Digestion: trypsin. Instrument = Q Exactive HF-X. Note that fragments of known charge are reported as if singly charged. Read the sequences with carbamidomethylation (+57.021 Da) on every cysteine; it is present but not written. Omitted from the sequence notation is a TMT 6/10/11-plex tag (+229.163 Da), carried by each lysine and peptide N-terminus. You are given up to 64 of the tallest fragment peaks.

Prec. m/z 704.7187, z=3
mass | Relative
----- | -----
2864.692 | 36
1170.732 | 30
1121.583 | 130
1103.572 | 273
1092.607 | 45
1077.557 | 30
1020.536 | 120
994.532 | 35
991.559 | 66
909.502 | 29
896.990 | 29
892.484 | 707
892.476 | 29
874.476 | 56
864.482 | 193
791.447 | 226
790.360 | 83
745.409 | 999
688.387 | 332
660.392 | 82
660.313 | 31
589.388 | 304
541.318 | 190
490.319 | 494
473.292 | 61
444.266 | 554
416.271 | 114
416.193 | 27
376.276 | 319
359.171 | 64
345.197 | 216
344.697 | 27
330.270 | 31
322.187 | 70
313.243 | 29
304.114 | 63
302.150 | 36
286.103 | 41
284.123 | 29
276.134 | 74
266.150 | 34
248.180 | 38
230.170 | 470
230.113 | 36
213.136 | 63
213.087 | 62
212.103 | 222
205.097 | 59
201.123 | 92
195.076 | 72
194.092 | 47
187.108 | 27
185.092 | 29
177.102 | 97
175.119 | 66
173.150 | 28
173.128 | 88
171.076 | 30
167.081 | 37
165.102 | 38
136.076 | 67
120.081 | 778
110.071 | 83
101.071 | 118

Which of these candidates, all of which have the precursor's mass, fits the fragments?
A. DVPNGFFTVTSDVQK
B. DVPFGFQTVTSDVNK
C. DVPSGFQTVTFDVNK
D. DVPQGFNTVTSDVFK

B. Matched fragment ions of the b and y series: 4 for A, 14 for B, 6 for C and 4 for D.

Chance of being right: 99%
Peaks accounted for:
- imm(Q), 101.071
- imm(F), 120.081
- int TV-CO, 173.128
- int FG-CO, 177.102
- int TV, 201.123
- int FG, 205.097
- int QT-H2O, 212.103
- int QT, 230.113
- cleaved tag, 230.170
- int FQ, 276.134
- int TSD-H2O, 286.103
- int PFG, 302.150
- int TSD, 304.114
- b1, 345.197
- y1, 376.276
- a2, 416.271
- b2, 444.266
- y2-NH3, 473.292
- y2, 490.319
- b3, 541.318
- y3, 589.388
- a4, 660.392
- b4, 688.387
- b5, 745.409
- y5, 791.447
- a6, 864.482
- b6, 892.476
- y7, 991.559
- b7, 1020.536
- y8, 1092.607
- b8-H2O, 1103.572
- b8, 1121.583